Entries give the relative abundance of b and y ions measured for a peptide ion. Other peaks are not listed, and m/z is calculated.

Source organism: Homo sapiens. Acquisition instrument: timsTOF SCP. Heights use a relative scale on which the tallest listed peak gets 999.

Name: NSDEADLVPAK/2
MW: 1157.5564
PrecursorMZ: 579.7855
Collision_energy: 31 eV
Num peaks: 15
315.203 999 y3
317.109 181 b3
414.271 419 y4
446.152 291 b4
517.189 85 b5
527.355 202 y5
632.216 113 b6
642.382 447 y6
713.419 413 y7
745.300 91 b7
842.462 132 y8
844.368 96 b8
941.421 52 b9
957.489 88 y9
1044.521 160 y10

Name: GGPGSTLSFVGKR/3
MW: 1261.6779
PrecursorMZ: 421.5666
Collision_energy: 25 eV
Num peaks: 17
303.214 534 y2
303.690 777 y5++
347.206 703 y6++
356.156 576 b5
360.235 423 y3
454.272 999 y8++
457.204 793 b6
459.304 703 y4
497.788 53 y9++
526.298 544 y10++
574.825 751 y11++
606.372 201 y5
693.404 904 y6
806.488 243 y7
907.536 380 y8
994.568 312 y9
1051.589 217 y10

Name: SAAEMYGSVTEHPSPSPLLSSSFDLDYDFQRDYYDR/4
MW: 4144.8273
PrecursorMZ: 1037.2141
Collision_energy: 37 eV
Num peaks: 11
359.156 749 b4
490.197 628 b5
653.260 412 b6
710.281 641 b7
797.313 479 b8
921.422 938 b18++
977.964 722 b19++
997.430 391 b10
1015.459 999 y7
1096.464 668 y17++
1263.531 803 b12

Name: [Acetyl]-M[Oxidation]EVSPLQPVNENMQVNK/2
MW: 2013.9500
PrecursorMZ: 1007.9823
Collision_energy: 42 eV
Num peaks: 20
261.156 380 y2
319.096 700 b2
360.224 390 y3
418.164 710 b3
488.283 385 y4
505.196 999 b4
602.249 542 b5
619.323 365 y5
715.333 243 b6
733.366 431 y6
843.392 538 b7
862.409 294 y7
976.452 416 y8
1039.513 350 b9
1075.520 274 y9
1172.573 406 y10
1282.598 193 b11
1300.631 96 y11
1510.768 274 y13
1597.800 218 y14

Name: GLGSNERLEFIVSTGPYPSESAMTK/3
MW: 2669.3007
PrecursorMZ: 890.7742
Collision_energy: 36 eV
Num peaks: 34
379.201 285 y3
425.702 345 y8++
450.238 329 y4
478.743 554 b9++
507.234 481 y9++
537.270 293 y5
552.278 999 b10++
555.760 582 y10++
584.271 457 y11++
608.820 389 b11++
634.795 530 y12++
658.354 377 b12++
666.313 309 y6
678.311 538 y13++
701.870 385 b13++
727.845 498 y14++
752.394 297 b14++
753.345 313 y7
780.904 453 b15++
784.387 429 y15++
827.437 525 b8
829.431 582 b16++
850.398 642 y8
910.963 409 b17++
956.480 221 b9
1067.526 357 b20++
1103.548 321 b10
1110.514 666 y10
1146.561 301 b22++
1167.535 301 y11
1268.583 197 y12
1355.615 257 y13
1402.733 88 b13
1503.780 209 b14

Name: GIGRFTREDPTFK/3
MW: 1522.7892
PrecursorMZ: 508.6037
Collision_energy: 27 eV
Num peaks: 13
294.181 197 y2
384.235 175 b4
394.730 197 b7++
395.229 320 y3
459.251 212 b8++
492.282 503 y4
516.765 999 b9++
565.291 250 b10++
570.788 147 y9++
607.309 222 y5
615.815 252 b11++
689.349 226 b12++
736.351 57 y6

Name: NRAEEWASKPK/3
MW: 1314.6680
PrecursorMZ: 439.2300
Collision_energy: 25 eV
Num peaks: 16
244.166 387 y2
342.188 230 b3
358.708 285 y6++
372.261 681 y3
393.680 543 b6++
429.199 741 b7++
459.293 999 y4
471.231 451 b4
530.330 322 y5
585.289 354 b10++
600.274 700 b5
601.320 516 y10++
716.409 249 y6
786.353 226 b6
857.390 364 b7
944.422 253 b8

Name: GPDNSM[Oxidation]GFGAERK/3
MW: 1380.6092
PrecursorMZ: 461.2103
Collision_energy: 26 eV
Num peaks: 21
252.150 440 y4++
270.108 205 b3
280.661 475 y5++
303.214 261 y2
354.195 360 y6++
382.706 310 y7++
384.151 251 b4
432.257 261 y3
456.224 316 y8++
471.183 633 b5
499.740 310 y9++
503.294 273 y4
556.761 357 y10++
560.315 999 y5
614.275 416 y11++
618.219 230 b6
662.801 226 y12++
675.240 292 b7
707.383 230 y6
764.405 540 y7
911.440 31 y8